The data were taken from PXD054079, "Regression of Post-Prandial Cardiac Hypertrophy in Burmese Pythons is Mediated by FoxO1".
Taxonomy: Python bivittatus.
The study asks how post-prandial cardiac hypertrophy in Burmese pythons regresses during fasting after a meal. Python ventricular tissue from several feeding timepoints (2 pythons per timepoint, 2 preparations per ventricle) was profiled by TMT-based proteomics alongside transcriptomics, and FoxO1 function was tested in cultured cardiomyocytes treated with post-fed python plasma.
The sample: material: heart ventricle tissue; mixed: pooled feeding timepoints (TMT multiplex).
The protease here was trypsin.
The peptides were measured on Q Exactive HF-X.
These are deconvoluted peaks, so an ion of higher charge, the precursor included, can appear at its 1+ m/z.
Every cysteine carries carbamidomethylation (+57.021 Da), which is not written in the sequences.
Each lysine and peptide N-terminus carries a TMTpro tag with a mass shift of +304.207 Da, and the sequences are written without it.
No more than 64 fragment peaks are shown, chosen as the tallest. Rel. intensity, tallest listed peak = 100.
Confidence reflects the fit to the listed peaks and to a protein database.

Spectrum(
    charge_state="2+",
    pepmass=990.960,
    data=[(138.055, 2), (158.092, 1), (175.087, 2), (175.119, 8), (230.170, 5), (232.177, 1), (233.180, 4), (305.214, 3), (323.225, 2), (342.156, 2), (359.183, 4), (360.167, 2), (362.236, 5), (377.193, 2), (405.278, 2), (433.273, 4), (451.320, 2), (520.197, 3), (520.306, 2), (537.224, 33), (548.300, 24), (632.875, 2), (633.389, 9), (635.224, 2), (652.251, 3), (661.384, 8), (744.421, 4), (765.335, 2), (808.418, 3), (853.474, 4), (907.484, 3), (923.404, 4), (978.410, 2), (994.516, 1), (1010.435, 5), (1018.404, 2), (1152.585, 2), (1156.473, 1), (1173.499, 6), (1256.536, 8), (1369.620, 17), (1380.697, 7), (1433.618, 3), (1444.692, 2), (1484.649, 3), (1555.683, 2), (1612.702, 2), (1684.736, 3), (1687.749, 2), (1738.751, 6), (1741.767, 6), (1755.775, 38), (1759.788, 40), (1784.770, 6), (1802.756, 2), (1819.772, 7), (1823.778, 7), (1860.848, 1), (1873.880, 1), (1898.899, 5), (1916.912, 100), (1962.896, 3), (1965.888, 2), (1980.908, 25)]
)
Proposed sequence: GADIM[+15.9949]YSGTIDCW[+15.9949]R
Confidence: 90%
Lower-ranked matches: n/a
Molecular formula: C78[13C]7H130N20[15N]2O28S2 | Intensity explained: 45% | Bonds covered: 12 of 13 | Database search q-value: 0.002
Fragment ions: 175.119 [y1] | 377.193 [y2] | 537.224 [y3] | 652.251 [y4] | 765.335 [y5] | 923.404 [y7] | 1010.435 [y8] | 1173.499 [y9] | 1433.618 [y11] | 362.236 [b1] | 433.273 [b2] | 548.300 [b3] | 661.384 [b4] | 808.418 [b5] | 1444.692 [b11] | 158.092 [y1-NH3] | 359.183 [y2-H2O] | 360.167 [y2-NH3] | 520.197 [y3-NH3] | 635.224 [y4-NH3] | 1156.473 [y9-NH3] | 1256.536 [y10-CH4SO] | 1369.620 [y11-CH4SO] | 1484.649 [y12-CH4SO] | 1555.683 [y13-CH4SO] | 744.421 [b5-CH4SO] | 907.484 [b6-CH4SO] | 994.516 [b7-CH4SO] | 1152.585 [b9-CH4SO] | 1380.697 [b11-CH4SO] | 405.278 [a2] | 520.306 [a3] | 633.389 [a4] | 1980.908 [precursor] | 305.214 [whole tag]